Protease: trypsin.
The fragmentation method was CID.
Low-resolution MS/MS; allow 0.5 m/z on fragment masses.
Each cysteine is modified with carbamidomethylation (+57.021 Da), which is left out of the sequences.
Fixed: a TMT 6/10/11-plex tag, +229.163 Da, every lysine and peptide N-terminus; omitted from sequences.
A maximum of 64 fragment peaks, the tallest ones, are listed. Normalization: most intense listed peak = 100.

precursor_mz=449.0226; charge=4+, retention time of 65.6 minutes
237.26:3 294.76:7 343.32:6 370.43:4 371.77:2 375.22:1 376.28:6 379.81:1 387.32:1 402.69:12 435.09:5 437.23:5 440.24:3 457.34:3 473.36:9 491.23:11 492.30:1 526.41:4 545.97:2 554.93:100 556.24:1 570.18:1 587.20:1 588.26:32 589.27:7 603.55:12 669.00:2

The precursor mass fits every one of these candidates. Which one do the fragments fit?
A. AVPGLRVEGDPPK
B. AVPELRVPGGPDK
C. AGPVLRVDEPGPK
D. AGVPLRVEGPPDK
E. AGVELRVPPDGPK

Select D (AGVPLRVEGPPDK). Series b and y, matched ions: 8 for A, 6 for B, 3 for C, 11 for D and 7 for E.

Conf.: 99%
Marked peaks: 294.76 y3^2+ | 343.32 y4^2+ | 376.28 y1 | 457.34 b3 | 473.36 y2-H2O or y11-H2O^3+ | 491.23 y2 | 492.30 y2 13C | 545.97 b9-H2O^2+ | 554.93 b9^2+ | 588.26 y3 | 589.27 y3 13C | 603.55 b10^2+ | 669.00 y10^2+